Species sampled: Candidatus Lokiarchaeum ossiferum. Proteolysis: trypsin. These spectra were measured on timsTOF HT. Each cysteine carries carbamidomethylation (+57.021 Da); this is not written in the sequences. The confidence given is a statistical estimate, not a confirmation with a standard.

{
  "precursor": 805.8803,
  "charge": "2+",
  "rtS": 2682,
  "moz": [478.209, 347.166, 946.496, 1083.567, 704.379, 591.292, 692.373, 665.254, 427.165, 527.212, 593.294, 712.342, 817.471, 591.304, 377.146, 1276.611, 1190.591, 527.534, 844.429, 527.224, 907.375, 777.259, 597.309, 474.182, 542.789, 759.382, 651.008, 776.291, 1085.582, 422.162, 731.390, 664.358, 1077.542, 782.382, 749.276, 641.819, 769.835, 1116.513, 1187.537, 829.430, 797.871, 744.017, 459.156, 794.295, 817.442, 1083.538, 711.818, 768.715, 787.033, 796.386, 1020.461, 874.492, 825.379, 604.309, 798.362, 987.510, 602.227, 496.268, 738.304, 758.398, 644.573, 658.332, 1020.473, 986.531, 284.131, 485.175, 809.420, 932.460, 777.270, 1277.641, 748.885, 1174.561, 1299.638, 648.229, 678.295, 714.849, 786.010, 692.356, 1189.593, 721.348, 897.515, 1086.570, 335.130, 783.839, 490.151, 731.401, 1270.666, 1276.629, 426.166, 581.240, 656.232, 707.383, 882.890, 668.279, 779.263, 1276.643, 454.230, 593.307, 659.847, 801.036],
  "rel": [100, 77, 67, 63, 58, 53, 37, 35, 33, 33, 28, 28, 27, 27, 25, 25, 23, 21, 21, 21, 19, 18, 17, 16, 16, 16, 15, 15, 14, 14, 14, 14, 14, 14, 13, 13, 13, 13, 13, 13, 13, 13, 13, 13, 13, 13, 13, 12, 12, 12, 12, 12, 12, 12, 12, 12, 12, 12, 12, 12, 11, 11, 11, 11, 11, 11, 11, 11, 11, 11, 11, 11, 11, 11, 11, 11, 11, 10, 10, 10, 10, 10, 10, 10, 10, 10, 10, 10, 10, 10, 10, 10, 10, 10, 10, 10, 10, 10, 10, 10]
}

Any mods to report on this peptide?
No modification to report.

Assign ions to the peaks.
335.130 b3+; 347.166 y3+; 422.162 b4+; 478.209 y4+; 591.292 y5+; 648.229 b6-NH3+; 665.254 b6+; 704.379 y6+; 711.818 y12-NH3++; 776.291 b7-H2O+; 777.270 b7-NH3+; 794.295 b7+; 817.471 y7+; 907.375 b8+; 946.496 y8+; 1020.461 b9+; 1116.513 b10-NH3+; 1189.593 y10+; 1276.629 y11+; 1277.641 y11+ M+1

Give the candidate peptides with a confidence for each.
GNYSNEELLIMGDR (confident, 99%)